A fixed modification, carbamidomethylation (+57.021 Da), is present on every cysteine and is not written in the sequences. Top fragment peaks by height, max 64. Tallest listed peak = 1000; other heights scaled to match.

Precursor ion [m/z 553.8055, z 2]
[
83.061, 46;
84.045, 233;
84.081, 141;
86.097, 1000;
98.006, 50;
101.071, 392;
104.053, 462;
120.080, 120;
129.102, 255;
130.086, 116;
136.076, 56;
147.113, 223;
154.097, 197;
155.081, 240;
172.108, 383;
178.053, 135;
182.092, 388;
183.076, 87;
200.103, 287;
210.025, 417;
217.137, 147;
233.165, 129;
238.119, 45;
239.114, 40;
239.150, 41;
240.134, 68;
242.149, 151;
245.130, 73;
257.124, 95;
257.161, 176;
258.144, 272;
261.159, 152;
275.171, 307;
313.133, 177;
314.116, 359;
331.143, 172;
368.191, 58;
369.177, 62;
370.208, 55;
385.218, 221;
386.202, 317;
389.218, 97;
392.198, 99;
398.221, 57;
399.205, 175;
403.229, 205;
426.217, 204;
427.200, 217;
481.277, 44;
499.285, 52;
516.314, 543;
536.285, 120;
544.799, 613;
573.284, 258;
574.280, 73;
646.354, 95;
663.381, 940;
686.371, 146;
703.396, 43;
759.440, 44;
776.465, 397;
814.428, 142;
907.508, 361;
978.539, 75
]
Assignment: QAMLFLQQK
Match confidence: 99%
Modifications: none | Elemental formula: C50H83N13O13S | Error: +0.9 ppm | Matched intensity: 85% | Source protein: Endoribonuclease Arlr (Arlr, Q9VZ49) | Protein positions: 429-437 | Taxon: Drosophila melanogaster
Labelled peaks:
147.113  y1
275.171  y2
403.229  y3
516.314  y4
663.381  y5
776.465  y6
907.508  y7
978.539  y8
200.103  b2
331.143  b3
129.102  y1-H2O
130.086  y1-NH3
257.161  y2-H2O
258.144  y2-NH3
385.218  y3-H2O
386.202  y3-NH3
499.285  y4-NH3
646.354  y5-NH3
759.440  y6-NH3
182.092  b2-H2O
183.076  b2-NH3
313.133  b3-H2O
314.116  b3-NH3
426.217  b4-H2O
427.200  b4-NH3
573.284  b5-H2O
686.371  b6-H2O
814.428  b7-H2O
101.071  a1
172.108  a2
544.799  p-H2O++
217.137  ML-CO internal
233.165  LF-CO internal
242.149  LQ internal
245.130  ML internal
257.124  QQ internal
261.159  LF internal
370.208  LQQ internal
389.218  FLQ internal
392.198  MLF internal
84.045  Imm-Q-NH3
84.081  Imm-K-NH3
86.097  Imm-L/I
104.053  Imm-M
120.080  Imm-F

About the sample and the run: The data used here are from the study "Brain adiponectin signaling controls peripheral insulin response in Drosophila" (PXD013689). Source organism: Drosophila melanogaster. Sample conditions: material: whole larvae lysate; extract: anti-Myc immunoprecipitation. Peptides were generated by digestion with trypsin. Spectra from Q Exactive.